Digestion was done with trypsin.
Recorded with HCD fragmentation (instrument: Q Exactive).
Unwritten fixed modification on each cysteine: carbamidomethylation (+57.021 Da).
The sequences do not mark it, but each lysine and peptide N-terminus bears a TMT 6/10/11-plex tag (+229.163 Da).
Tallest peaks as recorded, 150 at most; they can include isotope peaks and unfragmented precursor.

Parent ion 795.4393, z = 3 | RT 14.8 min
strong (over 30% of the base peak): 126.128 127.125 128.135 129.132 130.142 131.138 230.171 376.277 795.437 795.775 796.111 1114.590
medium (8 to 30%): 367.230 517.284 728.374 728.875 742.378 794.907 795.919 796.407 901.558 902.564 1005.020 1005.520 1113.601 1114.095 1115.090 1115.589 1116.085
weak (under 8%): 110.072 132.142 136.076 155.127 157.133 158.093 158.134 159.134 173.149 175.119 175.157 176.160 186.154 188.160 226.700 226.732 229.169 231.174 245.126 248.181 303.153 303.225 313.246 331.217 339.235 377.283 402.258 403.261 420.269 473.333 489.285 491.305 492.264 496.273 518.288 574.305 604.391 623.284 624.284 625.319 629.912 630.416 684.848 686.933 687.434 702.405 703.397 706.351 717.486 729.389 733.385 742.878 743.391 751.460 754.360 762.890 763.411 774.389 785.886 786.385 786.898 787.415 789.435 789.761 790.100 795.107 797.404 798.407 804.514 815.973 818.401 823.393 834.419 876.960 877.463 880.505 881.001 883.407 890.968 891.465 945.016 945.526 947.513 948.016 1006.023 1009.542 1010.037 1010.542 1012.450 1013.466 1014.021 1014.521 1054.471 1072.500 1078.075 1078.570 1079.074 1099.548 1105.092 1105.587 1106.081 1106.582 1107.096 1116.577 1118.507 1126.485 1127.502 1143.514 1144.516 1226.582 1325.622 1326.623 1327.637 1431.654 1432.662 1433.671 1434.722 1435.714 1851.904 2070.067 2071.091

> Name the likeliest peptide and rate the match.
HEEEEENKPSLLDK
Estimated confidence: 99%

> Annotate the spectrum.
110.07 (immonium H) | 126.13 (tag reporter) | 127.13 (tag reporter) | 128.14 (tag reporter) | 129.13 (tag reporter) | 130.14 (tag reporter) | 131.14 (tag reporter) | 132.14 (tag reporter iso1) | 230.17 (intact tag) | 231.17 (intact tag iso1) | 339.24 (a(1)) | 367.23 (b(1)) | 376.28 (y(1)) | 377.28 (y(1) iso1) | 491.31 (y(2)) | 496.27 (b(2)) | 604.39 (y(3)) | 625.32 (b(3)) | 629.91 (y(7)²⁺) | 630.42 (y(7)²⁺ iso1) | 686.93 (y(8)²⁺) | 687.43 (y(8)²⁺ iso1) | 717.49 (y(4)) | 733.39 (b(8)-H2O²⁺) | 742.38 (b(8)²⁺) | 742.88 (b(8)²⁺ iso1) | 743.39 (b(8)²⁺ iso2) | 751.46 (y(9)²⁺) | 754.36 (b(4)) | 789.44 (prec-H2O³⁺) | 789.76 (prec-H2O³⁺ iso1) | 790.10 (prec-H2O³⁺ iso2) | 795.44 (prec³⁺) | 795.78 (prec³⁺ iso1) | 796.11 (prec³⁺ iso2) | 804.51 (y(5)) | 815.97 (y(10)²⁺) | 834.42 (b(10)²⁺) | 880.51 (y(11)²⁺) | 881.00 (y(11)²⁺ iso1) | 883.41 (b(5)) | 890.97 (b(11)²⁺) | 891.47 (b(11)²⁺ iso1) | 901.56 (y(6)) | 902.56 (y(6) iso1) | 945.02 (y(12)²⁺) | 945.53 (y(12)²⁺ iso1) | 947.51 (b(12)²⁺) | 948.02 (b(12)²⁺ iso1) | 1005.02 (b(13)²⁺) | 1005.52 (b(13)²⁺ iso1) | 1006.02 (b(13)²⁺ iso2) | 1009.54 (y(13)²⁺) | 1010.04 (y(13)²⁺ iso1) | 1010.54 (y(13)²⁺ iso2) | 1012.45 (b(6)) | 1013.47 (b(6) iso1) | 1126.49 (b(7)) | 1127.50 (b(7) iso1)

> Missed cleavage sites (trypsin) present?
Zero.